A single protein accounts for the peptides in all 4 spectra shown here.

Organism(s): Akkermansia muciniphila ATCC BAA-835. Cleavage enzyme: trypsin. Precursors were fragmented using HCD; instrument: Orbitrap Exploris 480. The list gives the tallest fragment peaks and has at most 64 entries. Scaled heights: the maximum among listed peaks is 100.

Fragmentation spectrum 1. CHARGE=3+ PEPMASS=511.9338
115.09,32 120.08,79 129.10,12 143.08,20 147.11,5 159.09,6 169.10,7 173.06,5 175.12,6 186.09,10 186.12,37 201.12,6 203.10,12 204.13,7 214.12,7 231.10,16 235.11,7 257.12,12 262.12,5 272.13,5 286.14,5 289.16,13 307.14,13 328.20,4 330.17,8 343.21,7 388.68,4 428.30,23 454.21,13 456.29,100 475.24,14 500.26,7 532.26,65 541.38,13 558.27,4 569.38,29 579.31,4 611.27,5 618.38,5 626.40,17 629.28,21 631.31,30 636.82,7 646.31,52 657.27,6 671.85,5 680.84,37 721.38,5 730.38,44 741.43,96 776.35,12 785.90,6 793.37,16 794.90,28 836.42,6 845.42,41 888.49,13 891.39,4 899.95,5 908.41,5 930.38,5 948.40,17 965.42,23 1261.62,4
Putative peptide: RVSLIGDFNGWNR
Match confidence: very high, 99%
Close rivals: none close
Labelled peaks:
115.09,32 [n/a] 120.08,79 [b(2)-NH3(2+)] 129.10,12 [n/a] 143.08,20 [n/a] 147.11,5 [n/a] 159.09,6 [immonium W] 169.10,7 [n/a] 173.06,5 [internal-GD] 175.12,6 [y(1)] 186.09,10 [n/a] 186.12,37 [n/a] 201.12,6 [internal-SL] 203.10,12 [n/a] 204.13,7 [n/a] 214.12,7 [n/a] 231.10,16 [n/a] 235.11,7 [n/a] 257.12,12 [n/a] 262.12,5 [internal-FN] 272.13,5 [y(2)-NH3] 286.14,5 [internal-IGD] 289.16,13 [y(2)] 307.14,13 [n/a] 328.20,4 [n/a] 330.17,8 [n/a] 343.21,7 [b(3)] 388.68,4 [y(6)-NH3(2+)] 428.30,23 [a(4)] 454.21,13 [n/a] 456.29,100 [b(4)] 475.24,14 [y(3)] 500.26,7 [n/a] 532.26,65 [y(4)] 541.38,13 [a(5)] 558.27,4 [n/a] 569.38,29 [b(5)] 579.31,4 [n/a] 611.27,5 [n/a] 618.38,5 [n/a] 626.40,17 [b(6)] 629.28,21 [y(5)-NH3] 631.31,30 [n/a] 636.82,7 [n/a] 646.31,52 [y(5)] 657.27,6 [n/a] 671.85,5 [n/a] 680.84,37 [n/a] 721.38,5 [n/a] 730.38,44 [n/a] 741.43,96 [b(7)] 776.35,12 [y(6)-NH3] 785.90,6 [n/a] 793.37,16 [y(6)] 794.90,28 [n/a] 836.42,6 [n/a] 845.42,41 [n/a] 888.49,13 [b(8)] 891.39,4 [n/a] 899.95,5 [n/a] 908.41,5 [n/a] 930.38,5 [n/a] 948.40,17 [y(8)-NH3] 965.42,23 [y(8)] 1261.62,4 [n/a]
Likely also present: AANVTEVVFDRGGFKFCGK/4 at m/z 512.01, with 143.08 -> b(2) | 147.11 -> y(1) | 204.13 -> y(2) | 257.12 -> b(3) | 307.14 -> y(3) | 454.21 -> y(4) | 1261.62 -> y(11)

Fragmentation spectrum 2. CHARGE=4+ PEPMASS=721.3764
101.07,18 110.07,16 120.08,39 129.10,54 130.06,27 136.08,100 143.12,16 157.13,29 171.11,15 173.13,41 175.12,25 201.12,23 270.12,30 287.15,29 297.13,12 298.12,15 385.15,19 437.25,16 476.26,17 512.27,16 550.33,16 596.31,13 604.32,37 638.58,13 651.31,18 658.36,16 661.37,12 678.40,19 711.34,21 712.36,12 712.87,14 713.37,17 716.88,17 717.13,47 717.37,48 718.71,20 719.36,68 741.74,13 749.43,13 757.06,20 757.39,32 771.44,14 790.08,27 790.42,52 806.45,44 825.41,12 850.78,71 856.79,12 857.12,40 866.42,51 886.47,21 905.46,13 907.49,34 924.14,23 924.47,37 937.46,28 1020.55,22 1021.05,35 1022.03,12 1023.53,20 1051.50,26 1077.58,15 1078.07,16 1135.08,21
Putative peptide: QWSLVDNPSLRFKFLNAFDQAMVR
Match confidence: very high, 99%
Close rivals: none close
Labelled peaks:
101.07,18 [a(1)] 110.07,16 [n/a] 120.08,39 [immonium F] 129.10,54 [n/a] 130.06,27 [n/a] 136.08,100 [n/a] 143.12,16 [n/a] 157.13,29 [n/a] 171.11,15 [n/a] 173.13,41 [n/a] 175.12,25 [y(1)] 201.12,23 [n/a] 270.12,30 [n/a] 287.15,29 [a(2)] 297.13,12 [b(2)-H2O] 298.12,15 [b(2)-NH3] 385.15,19 [b(3)-NH3] 437.25,16 [n/a] 476.26,17 [y(4)] 512.27,16 [n/a] 550.33,16 [n/a] 596.31,13 [b(5)-H2O] 604.32,37 [y(5)] 638.58,13 [n/a] 651.31,18 [n/a] 658.36,16 [n/a] 661.37,12 [n/a] 678.40,19 [n/a] 711.34,21 [b(6)-H2O] 712.36,12 [n/a] 712.87,14 [n/a] 713.37,17 [b(12)-H2O(2+)] 716.88,17 [n/a] 717.13,47 [p-NH3(4+)] 717.37,48 [p-NH3(4+) 13C] 718.71,20 [y(18)(3+)] 719.36,68 [y(6)] 741.74,13 [n/a] 749.43,13 [n/a] 757.06,20 [y(19)(3+)] 757.39,32 [y(19)(3+) 13C] 771.44,14 [n/a] 790.08,27 [y(20)(3+)] 790.42,52 [y(20)(3+) 13C] 806.45,44 [n/a] 825.41,12 [n/a] 850.78,71 [n/a] 856.79,12 [y(22)(3+)] 857.12,40 [n/a] 866.42,51 [y(7)] 886.47,21 [n/a] 905.46,13 [n/a] 907.49,34 [b(15)-H2O(2+)] 924.14,23 [n/a] 924.47,37 [n/a] 937.46,28 [y(8)] 1020.55,22 [y(17)(2+)] 1021.05,35 [y(17)(2+) 13C] 1022.03,12 [n/a] 1023.53,20 [n/a] 1051.50,26 [y(9)] 1077.58,15 [n/a] 1078.07,16 [n/a] 1135.08,21 [y(19)(2+)]
Likely also present: AIDTLKLEGDEATGAQIVYR/3 at m/z 721.72, with 437.25 -> y(3) | 550.33 -> y(4) | 678.40 -> y(5) | 749.43 -> y(6) | 806.45 -> y(7)

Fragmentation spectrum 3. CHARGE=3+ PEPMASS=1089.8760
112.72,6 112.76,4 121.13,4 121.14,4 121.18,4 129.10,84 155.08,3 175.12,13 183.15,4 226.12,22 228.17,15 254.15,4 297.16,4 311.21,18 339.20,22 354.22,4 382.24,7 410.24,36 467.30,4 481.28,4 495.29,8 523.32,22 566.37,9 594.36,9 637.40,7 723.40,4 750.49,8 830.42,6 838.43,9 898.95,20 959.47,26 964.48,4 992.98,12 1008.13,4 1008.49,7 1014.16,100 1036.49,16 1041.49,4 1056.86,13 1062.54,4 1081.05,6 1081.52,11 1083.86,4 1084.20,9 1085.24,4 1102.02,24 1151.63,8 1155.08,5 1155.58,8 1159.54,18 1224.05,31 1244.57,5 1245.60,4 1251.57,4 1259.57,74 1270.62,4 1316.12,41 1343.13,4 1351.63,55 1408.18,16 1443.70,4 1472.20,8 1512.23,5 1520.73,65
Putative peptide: VKPGAIAIAEDMSGMPGLCRPVDEGGIGFSHR
Match confidence: very high, 99%
Close rivals: none close
Labelled peaks:
112.72,6 [n/a] 112.76,4 [n/a] 121.13,4 [n/a] 121.14,4 [n/a] 121.18,4 [n/a] 129.10,84 [n/a] 155.08,3 [internal-PG] 175.12,13 [y(1)] 183.15,4 [n/a] 226.12,22 [internal-PGA] 228.17,15 [b(2)] 254.15,4 [n/a] 297.16,4 [n/a] 311.21,18 [n/a] 339.20,22 [internal-PGAI] 354.22,4 [internal-KPGA] 382.24,7 [b(4)] 410.24,36 [internal-PGAIA] 467.30,4 [n/a] 481.28,4 [n/a] 495.29,8 [n/a] 523.32,22 [internal-PGAIAI] 566.37,9 [b(6)] 594.36,9 [n/a] 637.40,7 [b(7)] 723.40,4 [n/a] 750.49,8 [b(8)] 830.42,6 [y(8)] 838.43,9 [n/a] 898.95,20 [y(17)(2+)] 959.47,26 [y(9)] 964.48,4 [y(18)(2+)] 992.98,12 [y(19)(2+)] 1008.13,4 [n/a] 1008.49,7 [n/a] 1014.16,100 [y(30)(3+)] 1036.49,16 [y(20)(2+)] 1041.49,4 [n/a] 1056.86,13 [y(31)(3+)] 1062.54,4 [n/a] 1081.05,6 [n/a] 1081.52,11 [n/a] 1083.86,4 [p-H2O(3+)] 1084.20,9 [p-NH3(3+)] 1085.24,4 [n/a] 1102.02,24 [y(21)(2+)] 1151.63,8 [n/a] 1155.08,5 [b(23)(2+)] 1155.58,8 [b(23)(2+) 13C] 1159.54,18 [y(22)(2+)] 1224.05,31 [y(23)(2+)] 1244.57,5 [n/a] 1245.60,4 [n/a] 1251.57,4 [n/a] 1259.57,74 [y(24)(2+)] 1270.62,4 [y(12)] 1316.12,41 [y(25)(2+)] 1343.13,4 [y(26)-NH3(2+)] 1351.63,55 [y(26)(2+)] 1408.18,16 [y(27)(2+)] 1443.70,4 [y(28)(2+)] 1472.20,8 [y(29)(2+)] 1512.23,5 [y(30)-NH3(2+)] 1520.73,65 [y(30)(2+)]

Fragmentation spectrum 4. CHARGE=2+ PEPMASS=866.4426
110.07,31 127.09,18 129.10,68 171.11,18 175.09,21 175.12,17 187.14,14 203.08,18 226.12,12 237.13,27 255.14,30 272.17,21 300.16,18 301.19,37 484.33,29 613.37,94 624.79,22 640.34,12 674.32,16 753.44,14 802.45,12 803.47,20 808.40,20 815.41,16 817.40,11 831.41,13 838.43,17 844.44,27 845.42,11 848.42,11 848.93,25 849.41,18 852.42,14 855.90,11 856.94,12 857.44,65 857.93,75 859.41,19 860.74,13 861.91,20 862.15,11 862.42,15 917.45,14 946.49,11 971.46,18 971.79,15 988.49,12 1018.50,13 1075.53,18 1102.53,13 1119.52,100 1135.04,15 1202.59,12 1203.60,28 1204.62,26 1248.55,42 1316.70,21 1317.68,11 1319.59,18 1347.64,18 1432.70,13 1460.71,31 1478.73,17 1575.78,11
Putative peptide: VHTYREFADEVLPR
Match confidence: very high, 99%
Close rivals: none close
Labelled peaks:
110.07,31 [immonium H] 127.09,18 [n/a] 129.10,68 [n/a] 171.11,18 [n/a] 175.09,21 [n/a] 175.12,17 [y(1)] 187.14,14 [n/a] 203.08,18 [n/a] 226.12,12 [n/a] 237.13,27 [b(2)] 255.14,30 [y(2)-NH3] 272.17,21 [y(2)] 300.16,18 [n/a] 301.19,37 [n/a] 484.33,29 [y(4)] 613.37,94 [y(5)] 624.79,22 [b(10)(2+)] 640.34,12 [n/a] 674.32,16 [b(11)(2+)] 753.44,14 [n/a] 802.45,12 [n/a] 803.47,20 [n/a] 808.40,20 [y(13)-NH3(2+)] 815.41,16 [n/a] 817.40,11 [n/a] 831.41,13 [n/a] 838.43,17 [n/a] 844.44,27 [n/a] 845.42,11 [n/a] 848.42,11 [n/a] 848.93,25 [n/a] 849.41,18 [n/a] 852.42,14 [n/a] 855.90,11 [n/a] 856.94,12 [n/a] 857.44,65 [p-H2O(2+)] 857.93,75 [p-NH3(2+)] 859.41,19 [n/a] 860.74,13 [n/a] 861.91,20 [n/a] 862.15,11 [n/a] 862.42,15 [n/a] 917.45,14 [n/a] 946.49,11 [y(8)] 971.46,18 [n/a] 971.79,15 [n/a] 988.49,12 [n/a] 1018.50,13 [n/a] 1075.53,18 [y(9)] 1102.53,13 [n/a] 1119.52,100 [b(9)] 1135.04,15 [n/a] 1202.59,12 [n/a] 1203.60,28 [n/a] 1204.62,26 [n/a] 1248.55,42 [b(10)] 1316.70,21 [n/a] 1317.68,11 [n/a] 1319.59,18 [n/a] 1347.64,18 [b(11)] 1432.70,13 [n/a] 1460.71,31 [b(12)] 1478.73,17 [y(12)-NH3] 1575.78,11 [n/a]

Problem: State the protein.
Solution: 1,4-alpha-glucan branching enzyme (Amuc_1751, B2UML3).

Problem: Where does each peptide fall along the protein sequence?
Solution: RVSLIGDFNGWNR (76-88), VHTYREFADEVLPR (189-202), VKPGAIAIAEDMSGMPGLCRPVDEGGIGFSHR (377-408), QWSLVDNPSLRFKFLNAFDQAMVR (539-562).

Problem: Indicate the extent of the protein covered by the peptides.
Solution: 12% coverage, from 83 of 678 residues.